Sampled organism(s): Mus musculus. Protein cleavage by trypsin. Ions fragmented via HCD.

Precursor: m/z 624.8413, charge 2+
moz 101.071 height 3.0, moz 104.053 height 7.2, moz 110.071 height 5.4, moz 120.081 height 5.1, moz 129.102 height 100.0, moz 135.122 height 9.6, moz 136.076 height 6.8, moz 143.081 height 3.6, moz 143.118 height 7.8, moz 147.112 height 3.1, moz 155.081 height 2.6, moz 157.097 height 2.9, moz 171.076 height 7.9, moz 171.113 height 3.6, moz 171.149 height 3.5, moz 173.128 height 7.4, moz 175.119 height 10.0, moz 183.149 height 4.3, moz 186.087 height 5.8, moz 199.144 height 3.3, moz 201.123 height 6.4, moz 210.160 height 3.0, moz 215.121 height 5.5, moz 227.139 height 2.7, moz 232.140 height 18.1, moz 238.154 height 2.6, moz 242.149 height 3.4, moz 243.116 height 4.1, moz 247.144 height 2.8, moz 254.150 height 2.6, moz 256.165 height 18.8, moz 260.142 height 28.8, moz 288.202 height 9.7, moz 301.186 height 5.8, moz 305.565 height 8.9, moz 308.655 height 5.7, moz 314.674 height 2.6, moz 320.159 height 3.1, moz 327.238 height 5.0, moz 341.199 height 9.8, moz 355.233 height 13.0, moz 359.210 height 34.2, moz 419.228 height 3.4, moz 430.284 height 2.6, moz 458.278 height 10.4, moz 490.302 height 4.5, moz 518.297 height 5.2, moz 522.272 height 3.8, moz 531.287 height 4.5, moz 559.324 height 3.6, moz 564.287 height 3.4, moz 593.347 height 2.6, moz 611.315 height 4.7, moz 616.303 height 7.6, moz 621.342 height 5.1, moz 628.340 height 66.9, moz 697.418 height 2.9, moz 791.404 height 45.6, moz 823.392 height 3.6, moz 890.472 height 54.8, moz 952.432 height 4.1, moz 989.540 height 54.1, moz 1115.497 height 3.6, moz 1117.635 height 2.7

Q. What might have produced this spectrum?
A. MKVVYPAVEGR
Probability: 99%

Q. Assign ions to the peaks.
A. 175.12 y(1); 232.14 y(2); 531.29 y(5); 628.34 y(6); 314.67 y(6)++; 791.40 y(7); 890.47 y(8); 989.54 y(9); 1117.64 y(10); 559.32 y(10)++; 260.14 b(2); 359.21 b(3); 458.28 b(4); 621.34 b(5); 611.32 y(6)-NH3; 243.12 b(2)-NH3; 341.20 b(3)-H2O; 430.28 a(4); 593.35 a(5); 143.12 int AV-CO; 171.11 int AV; 171.15 int VV-CO; 199.14 int VV; 327.24 int KVV; 490.30 int KVVY; 104.05 Imm-M; 136.08 Imm-Y

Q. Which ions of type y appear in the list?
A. y1, y2, y5, y6, y7, y8, y9 and y10.